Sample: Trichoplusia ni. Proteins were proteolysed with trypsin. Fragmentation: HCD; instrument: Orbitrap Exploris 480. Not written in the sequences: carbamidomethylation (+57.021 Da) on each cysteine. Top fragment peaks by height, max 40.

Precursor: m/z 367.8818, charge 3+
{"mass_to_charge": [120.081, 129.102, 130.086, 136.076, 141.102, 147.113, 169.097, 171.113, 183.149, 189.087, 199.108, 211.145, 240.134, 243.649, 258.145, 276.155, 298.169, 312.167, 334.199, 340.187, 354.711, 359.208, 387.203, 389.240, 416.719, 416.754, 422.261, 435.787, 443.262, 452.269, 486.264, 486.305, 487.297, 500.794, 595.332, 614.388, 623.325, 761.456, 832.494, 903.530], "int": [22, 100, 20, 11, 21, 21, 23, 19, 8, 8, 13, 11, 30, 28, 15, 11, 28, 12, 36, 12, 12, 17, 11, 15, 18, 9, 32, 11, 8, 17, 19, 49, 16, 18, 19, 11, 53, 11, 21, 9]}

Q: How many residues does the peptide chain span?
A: Number of residues: 10.

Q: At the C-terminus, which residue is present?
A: It is lysine (K).

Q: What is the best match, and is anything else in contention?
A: TPAAFKPLEK
Probability correct: 99%

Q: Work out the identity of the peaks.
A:
m/z 129.102: y1-H2O
m/z 486.305: internal-FKPL
m/z 334.199: y9(3+)
m/z 240.134: internal-PAA
m/z 243.649: y4(2+)
m/z 120.081: imm. F
m/z 832.494: y7
m/z 147.113: y1
m/z 130.086: y1-NH3
m/z 171.113: a2
m/z 500.794: y9(2+)
m/z 452.269: y8(2+)
m/z 389.240: y3
m/z 258.145: y2-H2O
m/z 199.108: b2
m/z 340.187: internal-PLE
m/z 761.456: y6
m/z 614.388: y5
m/z 387.203: internal-PAAF
m/z 276.155: y2
m/z 416.754: y7(2+)
m/z 903.530: y8
m/z 443.262: y8-H2O(2+)